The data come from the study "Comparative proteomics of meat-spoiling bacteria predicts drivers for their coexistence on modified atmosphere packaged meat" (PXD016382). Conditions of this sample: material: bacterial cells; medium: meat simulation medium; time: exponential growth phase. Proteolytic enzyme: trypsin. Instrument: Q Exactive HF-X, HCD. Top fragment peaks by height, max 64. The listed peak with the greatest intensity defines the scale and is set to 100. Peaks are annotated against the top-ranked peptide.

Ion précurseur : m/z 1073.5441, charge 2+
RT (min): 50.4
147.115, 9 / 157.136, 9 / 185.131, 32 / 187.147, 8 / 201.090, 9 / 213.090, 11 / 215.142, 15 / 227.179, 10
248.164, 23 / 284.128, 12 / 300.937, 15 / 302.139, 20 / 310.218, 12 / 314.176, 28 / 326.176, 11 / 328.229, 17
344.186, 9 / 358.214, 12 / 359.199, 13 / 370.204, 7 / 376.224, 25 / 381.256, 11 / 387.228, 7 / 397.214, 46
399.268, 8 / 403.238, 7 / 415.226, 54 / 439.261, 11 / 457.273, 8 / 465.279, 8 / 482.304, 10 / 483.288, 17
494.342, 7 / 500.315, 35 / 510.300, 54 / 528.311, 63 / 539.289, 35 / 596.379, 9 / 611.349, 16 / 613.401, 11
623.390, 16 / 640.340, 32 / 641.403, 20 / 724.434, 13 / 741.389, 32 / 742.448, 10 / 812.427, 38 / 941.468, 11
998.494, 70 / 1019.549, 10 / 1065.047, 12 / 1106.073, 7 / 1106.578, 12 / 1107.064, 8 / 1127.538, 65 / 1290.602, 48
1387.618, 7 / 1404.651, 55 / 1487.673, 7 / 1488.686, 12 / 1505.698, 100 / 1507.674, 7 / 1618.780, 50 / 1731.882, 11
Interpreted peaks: 147.12: y1; 248.16: y2; 376.22: y3; 539.29: y4; 640.34: y5; 741.39: y6; 812.43: y7; 941.47: y8; 998.49: y9; 1127.54: y10; 1290.60: y11; 1404.65: y12; 1505.70: y13; 1618.78: y14; 1731.88: y15; 185.13: b2; 314.18: b3; 415.23: b4; 528.31: b5; 641.40: b6; 742.45: b7; 1019.55: b9; 358.21: y3-18; 359.20: y3-17; 1387.62: y12-17; 397.21: b4-18; 510.30: b5-18; 623.39: b6-18; 724.43: b7-18; 157.14: a2; 387.23: a4; 500.32: a5; 613.40: a6; 187.15: internal TL-28; 201.09: internal AE; 215.14: internal TL; 227.18: internal LL; 284.13: internal AET-18; 302.14: internal AET; 310.22: internal TLL-18; 326.18: internal ETL-18; 328.23: internal TLL; 344.19: internal ETL; 457.27: internal ETLL
Best candidate: LAETLLTNYEGEATTYQTK
Reliability: 99%
Other contenders: nothing close
Mods: none; Elemental formula: C94H148N22O35; Error: +12.1 ppm; Share of listed intensity explained: 85%; Bond coverage: 17 of 18; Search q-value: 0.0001; Source protein: Alpha,alpha-phosphotrehalase (treC, A0A1D2LT62); Position in protein: 521-539; Species: Brochothrix thermosphacta